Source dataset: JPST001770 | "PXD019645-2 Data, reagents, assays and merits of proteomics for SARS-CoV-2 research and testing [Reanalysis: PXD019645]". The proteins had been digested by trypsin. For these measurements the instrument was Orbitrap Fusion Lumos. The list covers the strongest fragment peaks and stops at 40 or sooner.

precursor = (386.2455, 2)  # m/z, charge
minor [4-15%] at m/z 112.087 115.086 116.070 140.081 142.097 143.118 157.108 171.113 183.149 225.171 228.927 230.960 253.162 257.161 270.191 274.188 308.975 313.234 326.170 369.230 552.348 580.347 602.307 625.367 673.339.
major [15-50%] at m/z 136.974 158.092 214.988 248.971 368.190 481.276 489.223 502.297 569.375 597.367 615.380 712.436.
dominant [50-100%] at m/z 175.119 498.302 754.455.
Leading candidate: KGQALVR 0.50; or KAGIQVR 0.05
Another sequence also explains some of the peaks.
Assignments, assuming the first: {"112.087": "imm(R-NH3)", "157.108": "y1-H2O", "158.092": "y1-NH3", "175.119": "y1", "257.161": "y2-NH3", "274.188": "y2", "368.190": "b4-NH3", "481.276": "b5-NH3", "498.302": "b5", "569.375": "a6", "580.347": "b6-NH3", "597.367": "b6"}